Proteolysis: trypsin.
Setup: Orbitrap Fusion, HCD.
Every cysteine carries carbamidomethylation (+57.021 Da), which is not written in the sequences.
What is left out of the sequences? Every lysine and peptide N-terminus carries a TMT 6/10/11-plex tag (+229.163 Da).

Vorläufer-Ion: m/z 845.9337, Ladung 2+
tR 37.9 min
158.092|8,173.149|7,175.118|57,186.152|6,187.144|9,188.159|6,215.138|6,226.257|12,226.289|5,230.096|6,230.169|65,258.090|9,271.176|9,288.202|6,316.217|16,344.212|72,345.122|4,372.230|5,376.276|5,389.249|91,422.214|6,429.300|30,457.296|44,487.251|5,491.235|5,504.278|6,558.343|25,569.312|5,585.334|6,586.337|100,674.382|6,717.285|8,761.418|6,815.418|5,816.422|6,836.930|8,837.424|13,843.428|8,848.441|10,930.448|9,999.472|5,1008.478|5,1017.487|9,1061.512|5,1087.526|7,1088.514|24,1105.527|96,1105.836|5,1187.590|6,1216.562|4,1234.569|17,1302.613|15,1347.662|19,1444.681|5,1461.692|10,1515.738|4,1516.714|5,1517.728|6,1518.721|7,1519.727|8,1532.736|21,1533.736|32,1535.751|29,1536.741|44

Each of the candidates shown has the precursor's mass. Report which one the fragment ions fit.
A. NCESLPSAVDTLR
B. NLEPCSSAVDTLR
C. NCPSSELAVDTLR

Selected: B, NLEPCSSAVDTLR.

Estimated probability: 99%
Peak labels: y1-NH3 = 158.092, y1 = 175.118, int TL-CO = 187.144, int TL = 215.138, int PC-CO = 230.096, intact tag = 230.169, int PC = 258.090, y2-NH3 = 271.176, y2 = 288.202, a1 = 316.217, b1 = 344.212, int PCS = 345.122, y3 = 389.249, a2 = 429.300, b2 = 457.296, y4-NH3 = 487.251, y4 = 504.278, a3 = 558.343, b3-NH3 = 569.312, y5-H2O = 585.334, b3 = 586.337, y6 = 674.382, y7 = 761.418, precursor-H2O^2 = 836.930, precursor-NH3^2 = 837.424, b5 = 843.428, y8 = 848.441, b6 = 930.448, b7-H2O = 999.472, y9 = 1008.478, b7 = 1017.487, y10-H2O = 1087.526, b8 = 1088.514, y10 = 1105.527, b9 = 1187.590, y11-H2O = 1216.562, y11 = 1234.569, b10 = 1302.613, y12 = 1347.662